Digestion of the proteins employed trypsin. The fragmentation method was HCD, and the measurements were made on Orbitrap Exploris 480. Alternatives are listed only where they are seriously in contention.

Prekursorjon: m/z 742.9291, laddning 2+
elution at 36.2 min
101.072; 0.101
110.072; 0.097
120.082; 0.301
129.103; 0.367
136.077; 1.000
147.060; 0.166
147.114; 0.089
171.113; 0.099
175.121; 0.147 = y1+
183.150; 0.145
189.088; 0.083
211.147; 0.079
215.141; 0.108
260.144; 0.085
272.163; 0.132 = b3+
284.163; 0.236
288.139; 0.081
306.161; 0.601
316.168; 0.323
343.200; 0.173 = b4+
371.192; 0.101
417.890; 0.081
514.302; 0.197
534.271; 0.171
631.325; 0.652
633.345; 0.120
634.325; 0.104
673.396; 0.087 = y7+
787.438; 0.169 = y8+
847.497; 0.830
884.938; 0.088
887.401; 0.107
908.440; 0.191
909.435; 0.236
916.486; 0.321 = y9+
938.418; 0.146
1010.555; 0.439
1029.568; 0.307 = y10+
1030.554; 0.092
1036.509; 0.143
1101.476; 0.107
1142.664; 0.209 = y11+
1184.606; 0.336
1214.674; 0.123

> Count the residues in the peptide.
The peptide has 15 residues.

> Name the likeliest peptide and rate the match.
TGLALIENISAGGLR
Certainty: 99%

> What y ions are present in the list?
y1, y7, y8, y9, y10 and y11.

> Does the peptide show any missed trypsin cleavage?
No site was missed.

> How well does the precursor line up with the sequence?
Taking 742.9252 as the calculated m/z, the error equals +5.3 ppm.

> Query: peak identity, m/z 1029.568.
m/z 1029.568, ion y10+, the last 10 residues (IENISAGGLR), charge 1+.